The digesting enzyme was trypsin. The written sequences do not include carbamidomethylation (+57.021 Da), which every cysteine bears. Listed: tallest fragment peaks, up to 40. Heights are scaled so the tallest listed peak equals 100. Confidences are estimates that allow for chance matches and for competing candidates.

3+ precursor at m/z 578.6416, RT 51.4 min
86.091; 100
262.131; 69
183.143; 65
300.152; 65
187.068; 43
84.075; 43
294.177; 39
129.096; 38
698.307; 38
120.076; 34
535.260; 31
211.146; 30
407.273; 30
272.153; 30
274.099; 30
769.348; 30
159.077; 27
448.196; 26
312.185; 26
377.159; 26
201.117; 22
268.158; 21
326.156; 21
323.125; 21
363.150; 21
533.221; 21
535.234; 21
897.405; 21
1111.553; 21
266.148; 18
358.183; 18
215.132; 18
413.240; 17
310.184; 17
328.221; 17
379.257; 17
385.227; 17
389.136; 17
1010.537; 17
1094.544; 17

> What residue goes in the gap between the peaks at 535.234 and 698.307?
The residue matching the gap of 163.073 is tyrosine (Y), residue mass 163.063.

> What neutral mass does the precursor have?
Multiplying (m/z − 1.00728) by 3 gives a neutral mass of 1732.903 Da.

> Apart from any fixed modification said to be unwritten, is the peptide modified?
No modification to report.

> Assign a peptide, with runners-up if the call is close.
DALIPITIQAYSADDK (confidence 0.99)

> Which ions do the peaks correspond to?
a2 at 159.077, b2 at 187.068, y2 at 262.131, a3 at 272.153, int. SAD at 274.099, int. PIT-H2O at 294.177, b3 at 300.152, int. PIT at 312.185, int. ITI at 328.221, y3 at 377.159, b4 at 413.240, y4 at 448.196, y5 at 535.234, y6 at 698.307, y7 at 769.348, y8 at 897.405, y10 at 1111.553

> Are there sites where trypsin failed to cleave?
None present.

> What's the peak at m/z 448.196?
m/z 448.196 is y4: the last 4 residues (ADDK), charge 1+.

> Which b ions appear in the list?
b2, b3 and b4.

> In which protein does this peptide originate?
Cytochrome c oxidase accessory protein CcoG (ccoG, A0AAW9KPD9, Helicobacter pylori), residues 427 to 442; it is shared, with other genes numbering 11.